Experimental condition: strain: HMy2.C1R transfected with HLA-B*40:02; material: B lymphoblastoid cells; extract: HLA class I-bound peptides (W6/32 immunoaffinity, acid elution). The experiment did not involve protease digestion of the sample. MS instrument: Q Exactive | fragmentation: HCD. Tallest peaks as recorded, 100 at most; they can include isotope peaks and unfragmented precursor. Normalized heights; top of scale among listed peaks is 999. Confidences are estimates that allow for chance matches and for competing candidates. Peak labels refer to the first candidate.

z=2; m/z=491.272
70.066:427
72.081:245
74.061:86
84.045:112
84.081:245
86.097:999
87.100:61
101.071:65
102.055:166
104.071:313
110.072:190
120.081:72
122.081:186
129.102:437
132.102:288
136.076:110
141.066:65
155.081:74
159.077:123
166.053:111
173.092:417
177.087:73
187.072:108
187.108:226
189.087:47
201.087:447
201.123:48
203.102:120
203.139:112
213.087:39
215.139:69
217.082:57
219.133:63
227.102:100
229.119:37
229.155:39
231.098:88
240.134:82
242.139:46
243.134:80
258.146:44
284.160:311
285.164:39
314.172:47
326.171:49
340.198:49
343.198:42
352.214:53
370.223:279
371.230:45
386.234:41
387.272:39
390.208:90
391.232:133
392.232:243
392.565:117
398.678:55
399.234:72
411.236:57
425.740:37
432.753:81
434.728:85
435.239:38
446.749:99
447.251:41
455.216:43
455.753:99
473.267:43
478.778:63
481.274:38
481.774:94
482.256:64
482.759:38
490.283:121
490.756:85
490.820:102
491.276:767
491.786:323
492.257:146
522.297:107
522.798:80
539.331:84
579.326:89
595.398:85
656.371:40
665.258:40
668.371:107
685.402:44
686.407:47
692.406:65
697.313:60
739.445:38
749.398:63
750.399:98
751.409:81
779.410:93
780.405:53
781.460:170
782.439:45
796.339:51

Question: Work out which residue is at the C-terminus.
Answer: A, that is, alanine.

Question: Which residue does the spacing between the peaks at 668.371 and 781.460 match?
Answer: Here the gap is 113.089, a match for leucine or isoleucine (L/I) with its residue mass of 113.084.

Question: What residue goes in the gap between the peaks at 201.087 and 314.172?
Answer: The match is leucine or isoleucine (L/I): gap 113.085, residue mass 113.084.

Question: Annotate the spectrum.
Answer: 203.139 y2 | 340.198 y3 | 411.236 y4 | 539.331 y5 | 668.371 y6 | 781.460 y7 | 391.232 y7 2+ | 455.753 y8 2+ | 201.087 b2 | 314.172 b3 | 779.410 b7 | 390.208 b7 2+ | 446.749 b8 2+ | 173.092 a2 | 751.409 a7 | 491.276 precursor 2+ | 371.230 int LEK | 84.045 immonium E-H2O | 84.081 immonium K-NH3 | 86.097 immonium L/I | 102.055 immonium E | 110.072 immonium H | 87.100 immonium L/I isotope | 447.251 b8 2+ isotope

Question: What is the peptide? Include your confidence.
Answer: AELEKAHLA
Estimated probability: 99%
Competing matches: n/a

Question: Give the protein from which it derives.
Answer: Vam6/Vps39-like protein (VPS39, Q96JC1), residues 407 to 415.

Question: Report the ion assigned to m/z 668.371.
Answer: The peak at m/z 668.371 is the ion y6, which here means the last 6 residues (EKAHLA), charge 1+.

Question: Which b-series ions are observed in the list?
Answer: b2, b3, b7 and b8.

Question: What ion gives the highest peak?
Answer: Ion immonium L/I is the peak at m/z 86.097: the immonium ion of leucine or isoleucine.